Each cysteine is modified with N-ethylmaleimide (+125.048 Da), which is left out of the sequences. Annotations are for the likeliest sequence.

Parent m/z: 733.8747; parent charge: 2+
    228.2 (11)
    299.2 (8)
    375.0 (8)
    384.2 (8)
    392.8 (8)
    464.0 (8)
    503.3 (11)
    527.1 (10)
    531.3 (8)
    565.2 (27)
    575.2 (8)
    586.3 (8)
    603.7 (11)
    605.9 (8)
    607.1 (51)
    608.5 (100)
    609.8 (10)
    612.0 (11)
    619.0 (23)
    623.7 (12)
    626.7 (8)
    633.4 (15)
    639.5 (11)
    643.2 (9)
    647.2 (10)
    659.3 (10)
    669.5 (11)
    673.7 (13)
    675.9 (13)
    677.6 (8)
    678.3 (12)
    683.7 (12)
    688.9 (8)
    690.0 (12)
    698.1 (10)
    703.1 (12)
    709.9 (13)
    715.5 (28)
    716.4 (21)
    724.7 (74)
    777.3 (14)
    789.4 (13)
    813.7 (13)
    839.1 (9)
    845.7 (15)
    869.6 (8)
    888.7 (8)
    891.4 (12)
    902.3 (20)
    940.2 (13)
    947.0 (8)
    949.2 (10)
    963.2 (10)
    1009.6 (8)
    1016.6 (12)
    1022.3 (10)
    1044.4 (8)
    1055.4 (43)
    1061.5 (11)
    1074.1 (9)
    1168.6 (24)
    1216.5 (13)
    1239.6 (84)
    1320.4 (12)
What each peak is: 464.0 is y4+, 565.2 is y5+, 678.3 is y6+, 777.3 is y7+, 940.2 is y8+, 1055.4 is y9+, 1168.6 is y10+, 1239.6 is y11+, 228.2 is b2+, 299.2 is b3+, 527.1 is b5+, 789.4 is b7+, 902.3 is b8+, 1320.4 is b12+, 384.2 is a4+, 724.7 is parent-H2O++
Best hit: VQALDYVITDSDK
How sure: 99%
PTMs: none
Elemental formula: C64H103N15O24
Precursor error: +3.3 ppm
Matched intensity: 37%
Cleavages seen: 9 of 12
Precursor neutral mass: 1465.735 Da
Order not shown by the fragments: V1-Q2, D10-D12

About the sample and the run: The proteins were cleaved with trypsin. These are CID spectra acquired on Orbitrap Fusion Lumos. Fragment m/z values are accurate only to about 0.5.